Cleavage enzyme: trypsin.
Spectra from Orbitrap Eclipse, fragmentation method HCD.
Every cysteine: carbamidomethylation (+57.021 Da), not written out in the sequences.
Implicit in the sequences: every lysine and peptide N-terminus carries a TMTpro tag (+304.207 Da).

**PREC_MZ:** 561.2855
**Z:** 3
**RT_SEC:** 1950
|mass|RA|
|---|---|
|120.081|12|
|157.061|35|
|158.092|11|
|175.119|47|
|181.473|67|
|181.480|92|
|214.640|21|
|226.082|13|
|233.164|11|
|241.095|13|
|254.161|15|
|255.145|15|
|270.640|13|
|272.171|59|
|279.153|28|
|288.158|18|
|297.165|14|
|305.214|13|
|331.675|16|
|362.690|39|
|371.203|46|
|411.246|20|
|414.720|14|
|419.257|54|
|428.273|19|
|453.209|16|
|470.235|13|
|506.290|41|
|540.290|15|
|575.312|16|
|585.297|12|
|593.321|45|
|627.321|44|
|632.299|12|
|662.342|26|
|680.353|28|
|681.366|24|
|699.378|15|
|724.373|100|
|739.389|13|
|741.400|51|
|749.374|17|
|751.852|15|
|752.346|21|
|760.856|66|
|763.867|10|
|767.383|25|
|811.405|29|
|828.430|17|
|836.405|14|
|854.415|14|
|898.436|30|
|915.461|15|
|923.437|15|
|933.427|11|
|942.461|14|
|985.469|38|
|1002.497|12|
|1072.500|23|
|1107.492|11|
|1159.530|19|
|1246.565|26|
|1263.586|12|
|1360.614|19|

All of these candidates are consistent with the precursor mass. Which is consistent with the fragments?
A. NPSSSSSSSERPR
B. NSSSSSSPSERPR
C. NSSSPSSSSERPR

Candidate B: NSSSSSSPSERPR. Ion matches (b and y): 7 for A, 18 for B and 11 for C.

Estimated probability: 99%
Peak assignments:
ion	m/z
y1-NH3	158.092
y1	175.119
y3++	214.640
y2-H2O	254.161
y2-NH3	255.145
y2	272.171
intact tag	305.214
y6-NH3++	362.690
y6++	371.203
y3-NH3	411.246
y7++	414.720
b1	419.257
y3	428.273
int. PSER	470.235
b2	506.290
y4-NH3	540.290
b3-H2O	575.312
b3	593.321
y5-NH3	627.321
y12++	632.299
b4-H2O	662.342
b4	680.353
y6-NH3	724.373
a5	739.389
y6	741.400
b5-H2O	749.374
b5	767.383
y7-NH3	811.405
y7	828.430
b6-H2O	836.405
b6	854.415
y8-NH3	898.436
y8	915.461
b7-H2O	923.437
y9-NH3	985.469
y9	1002.497
y10-NH3	1072.500
y11-NH3	1159.530
y12-NH3	1246.565
y12	1263.586